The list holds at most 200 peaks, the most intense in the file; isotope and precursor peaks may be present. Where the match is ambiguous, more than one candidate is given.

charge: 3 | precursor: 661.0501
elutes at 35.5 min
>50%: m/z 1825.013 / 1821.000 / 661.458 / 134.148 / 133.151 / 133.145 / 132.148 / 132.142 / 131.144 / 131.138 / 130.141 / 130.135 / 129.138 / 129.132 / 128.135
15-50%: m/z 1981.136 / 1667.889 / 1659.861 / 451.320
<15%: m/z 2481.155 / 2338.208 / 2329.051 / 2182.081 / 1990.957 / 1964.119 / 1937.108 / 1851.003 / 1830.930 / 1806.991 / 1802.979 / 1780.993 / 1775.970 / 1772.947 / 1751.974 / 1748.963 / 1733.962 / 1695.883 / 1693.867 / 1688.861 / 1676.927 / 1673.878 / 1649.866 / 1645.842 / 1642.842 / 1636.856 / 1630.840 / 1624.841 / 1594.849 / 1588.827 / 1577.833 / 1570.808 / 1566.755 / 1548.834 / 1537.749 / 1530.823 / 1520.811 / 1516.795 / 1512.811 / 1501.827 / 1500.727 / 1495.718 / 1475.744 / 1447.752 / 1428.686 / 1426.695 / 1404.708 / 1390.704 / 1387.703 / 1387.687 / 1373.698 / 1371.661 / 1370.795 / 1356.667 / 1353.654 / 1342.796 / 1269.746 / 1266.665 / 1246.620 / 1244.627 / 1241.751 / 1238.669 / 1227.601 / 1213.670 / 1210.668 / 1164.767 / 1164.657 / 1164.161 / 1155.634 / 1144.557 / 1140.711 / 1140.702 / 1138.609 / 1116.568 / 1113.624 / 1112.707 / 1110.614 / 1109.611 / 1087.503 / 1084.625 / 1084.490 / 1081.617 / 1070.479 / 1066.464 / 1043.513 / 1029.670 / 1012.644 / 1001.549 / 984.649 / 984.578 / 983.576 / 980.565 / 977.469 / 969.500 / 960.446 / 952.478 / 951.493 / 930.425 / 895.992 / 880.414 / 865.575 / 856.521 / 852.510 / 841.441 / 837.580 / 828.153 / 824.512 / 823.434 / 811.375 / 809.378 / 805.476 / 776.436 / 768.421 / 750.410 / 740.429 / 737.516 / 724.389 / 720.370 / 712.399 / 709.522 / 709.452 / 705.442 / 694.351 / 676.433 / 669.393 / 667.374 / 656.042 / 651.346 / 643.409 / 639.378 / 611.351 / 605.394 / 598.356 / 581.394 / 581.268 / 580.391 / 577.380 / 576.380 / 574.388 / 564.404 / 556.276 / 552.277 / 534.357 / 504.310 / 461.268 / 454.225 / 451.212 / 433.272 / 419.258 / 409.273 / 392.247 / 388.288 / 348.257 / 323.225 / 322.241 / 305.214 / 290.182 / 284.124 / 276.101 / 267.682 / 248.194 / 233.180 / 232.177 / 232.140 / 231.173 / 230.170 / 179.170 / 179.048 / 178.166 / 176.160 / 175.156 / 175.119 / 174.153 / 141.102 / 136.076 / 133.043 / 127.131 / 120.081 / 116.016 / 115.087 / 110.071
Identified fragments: tag reporter at 128.135, tag reporter at 129.132, tag reporter at 129.138, tag reporter at 132.148, tag reporter at 130.135, tag reporter at 134.148, tag reporter at 133.145, tag reporter at 130.141, tag reporter at 131.138, tag reporter at 133.151, tag reporter at 131.144, tag reporter at 132.142, prec+ at 1981.136, y1+ at 451.320, y3+ at 712.399, tag ion at 305.214, b5+ at 1269.746, y4+ at 841.441, y2+ at 611.351, b1+ at 737.516, b4+ at 1140.702, y6+ at 1116.568, b2+ at 865.575, y5+ at 969.500, y7+ at 1244.627, b3+ at 1012.644, b6+ at 1370.795, a3+ at 984.649, a4+ at 1112.707, imm C(cam) at 133.043, a2+ at 837.580, y5-NH3+ at 952.478, a5+ at 1241.751, a1+ at 709.522, y7-NH3+ at 1227.601, b7+ at 1530.823, y4-H2O+ at 823.434, tag reporter at 127.131, y5-H2O+ at 951.493, a6+ at 1342.796, imm F at 120.081, b7-H2O+ at 1512.811
Leading candidate: [TMTpro]-K[TMTpro]QFQETC[Carbamidomethyl]K[TMTpro] - 0.99
Theoretical neutral mass: 1980.1284 Da
Precursor mass error: +0.0 ppm
Explained intensity: 63%
Bond coverage: 7 of 7
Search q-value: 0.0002
Neutral mass: 1980.128 Da
Order taken from the database: none

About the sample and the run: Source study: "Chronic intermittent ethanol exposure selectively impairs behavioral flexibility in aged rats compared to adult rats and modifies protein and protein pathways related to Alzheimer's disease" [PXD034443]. The biological source of the sample is Rattus norvegicus. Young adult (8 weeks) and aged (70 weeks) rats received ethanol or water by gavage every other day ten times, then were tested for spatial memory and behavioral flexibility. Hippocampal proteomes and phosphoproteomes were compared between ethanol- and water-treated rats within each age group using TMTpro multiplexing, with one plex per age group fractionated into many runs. Sample details: material: hippocampus; time: aged (70 weeks old at start); tmt mix: ethanol gavage and water gavage rats; fraction: 12. Enzymatic digestion was performed using trypsin. Tandem mass spectra were obtained on Q Exactive HF.